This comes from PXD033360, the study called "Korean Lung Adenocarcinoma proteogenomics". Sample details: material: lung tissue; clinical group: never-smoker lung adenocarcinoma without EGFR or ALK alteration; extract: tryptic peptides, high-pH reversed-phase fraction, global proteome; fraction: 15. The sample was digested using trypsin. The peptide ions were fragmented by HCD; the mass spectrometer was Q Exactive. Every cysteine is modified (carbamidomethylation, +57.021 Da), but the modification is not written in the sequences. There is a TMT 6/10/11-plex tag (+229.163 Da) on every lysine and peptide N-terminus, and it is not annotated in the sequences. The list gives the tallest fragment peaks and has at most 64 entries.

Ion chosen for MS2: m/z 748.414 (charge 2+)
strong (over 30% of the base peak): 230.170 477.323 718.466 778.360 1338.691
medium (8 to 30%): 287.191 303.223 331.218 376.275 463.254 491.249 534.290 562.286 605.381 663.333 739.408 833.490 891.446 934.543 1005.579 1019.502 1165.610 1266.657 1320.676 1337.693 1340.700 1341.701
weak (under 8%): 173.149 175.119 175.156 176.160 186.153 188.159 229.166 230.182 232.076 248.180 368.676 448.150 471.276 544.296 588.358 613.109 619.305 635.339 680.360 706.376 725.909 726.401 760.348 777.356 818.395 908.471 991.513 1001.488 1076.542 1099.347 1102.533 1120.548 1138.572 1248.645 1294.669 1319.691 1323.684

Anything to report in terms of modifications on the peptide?
No, there is none to report.

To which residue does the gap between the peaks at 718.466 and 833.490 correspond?
The residue matching the gap of 115.024 is aspartate (D), residue mass 115.027.

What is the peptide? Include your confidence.
TCATDLQTK
Probability correct: 0.99

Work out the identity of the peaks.
230.170	tag ion
232.076	int. CA
303.223	a1
331.218	b1
376.275	y1
448.150	int. CATD
463.254	a2
477.323	y2
491.249	b2
534.290	a3
562.286	b3
588.358	y3-NH3
605.381	y3
635.339	a4
663.333	b4
718.466	y4
739.408	p-H2O^2+
760.348	b5-H2O
778.360	b5
833.490	y5
891.446	b6
934.543	y6
991.513	a7
1001.488	b7-H2O
1005.579	y7
1019.502	b7
1102.533	b8-H2O
1120.548	b8
1165.610	y8

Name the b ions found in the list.
b1, b2, b3, b4, b5, b6, b7 and b8.

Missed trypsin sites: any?
Missed sites: 0.

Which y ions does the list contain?
y1, y2, y3, y4, y5, y6, y7 and y8.